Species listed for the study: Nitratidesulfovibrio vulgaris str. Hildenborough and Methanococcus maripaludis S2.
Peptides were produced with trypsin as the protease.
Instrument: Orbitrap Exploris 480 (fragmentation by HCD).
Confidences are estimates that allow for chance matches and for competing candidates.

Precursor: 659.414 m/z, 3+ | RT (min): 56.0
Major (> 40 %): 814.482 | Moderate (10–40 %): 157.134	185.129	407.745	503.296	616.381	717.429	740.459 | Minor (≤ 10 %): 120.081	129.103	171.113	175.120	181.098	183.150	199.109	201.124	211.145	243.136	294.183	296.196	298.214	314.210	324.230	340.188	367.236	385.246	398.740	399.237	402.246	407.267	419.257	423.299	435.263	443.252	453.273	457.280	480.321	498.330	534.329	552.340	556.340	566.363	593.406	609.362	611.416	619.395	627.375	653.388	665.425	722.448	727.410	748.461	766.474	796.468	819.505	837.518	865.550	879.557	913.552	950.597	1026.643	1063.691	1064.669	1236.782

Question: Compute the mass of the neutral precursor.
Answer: (m/z − 1.00728) × 3 = 1975.220 Da.

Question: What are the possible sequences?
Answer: AILSLIEPLLVPTLTLNR
How sure: high
Next best: none

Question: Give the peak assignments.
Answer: 175.12 is y1, 402.25 is y3, 503.30 is y4, 616.38 is y5, 717.43 is y6, 814.48 is y7, 407.75 is y7++, 913.55 is y8, 457.28 is y8++, 1026.64 is y9, 1236.78 is y11, 185.13 is b2, 298.21 is b3, 385.25 is b4, 498.33 is b5, 611.42 is b6, 740.46 is b7, 837.52 is b8, 950.60 is b9, 1063.69 is b10, 796.47 is y7-H2O, 398.74 is y7-H2O++, 367.24 is b4-H2O, 480.32 is b5-H2O, 593.41 is b6-H2O, 722.45 is b7-H2O, 819.51 is b8-H2O, 157.13 is a2, 171.11 is internal PT-CO, 181.10 is internal PT-H2O, 183.15 is internal PL-CO, 199.11 is internal PT, 201.12 is internal LS, 211.15 is internal PL, 243.14 is internal IE, 296.20 is internal ILS-H2O, 314.21 is internal ILS, 324.23 is internal PLL, 340.19 is internal IEP, 423.30 is internal PLLV, 443.25 is internal SLIE, 453.27 is internal LIEP

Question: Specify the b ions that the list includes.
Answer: b2, b3, b4, b5, b6, b7, b8, b9 and b10.